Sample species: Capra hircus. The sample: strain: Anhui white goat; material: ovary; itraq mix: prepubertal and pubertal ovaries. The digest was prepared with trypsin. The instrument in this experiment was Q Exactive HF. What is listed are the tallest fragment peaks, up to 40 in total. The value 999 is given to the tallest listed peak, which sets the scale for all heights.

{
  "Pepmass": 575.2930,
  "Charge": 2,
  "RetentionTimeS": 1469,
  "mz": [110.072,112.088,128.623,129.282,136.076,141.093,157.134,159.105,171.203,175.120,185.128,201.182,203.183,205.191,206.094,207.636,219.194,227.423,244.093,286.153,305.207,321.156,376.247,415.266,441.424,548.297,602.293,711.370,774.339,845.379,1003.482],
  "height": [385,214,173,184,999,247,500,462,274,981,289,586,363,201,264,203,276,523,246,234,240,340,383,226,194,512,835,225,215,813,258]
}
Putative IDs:
#1 [iTRAQ8plex]-AGDYTYR 0.85
Mods: an iTRAQ 8-plex tag on the N-terminus | Elemental formula: C44[13C]7H76N13[15N]O16 | Calculated monoisotopic mass: 1148.5769 Da | Error: -4.7 ppm | Explained intensity: 42% | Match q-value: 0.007 | Residues whose order the peaks leave open: G2-D3, T5-Y6
Peak assignments:
mz,ion
112.088,immonium R-NH3
136.076,immonium Y
175.120,y1
321.156,y2-NH3
376.247,b1
415.266,b2-H2O
548.297,b3
602.293,y4
711.370,b4
774.339,y6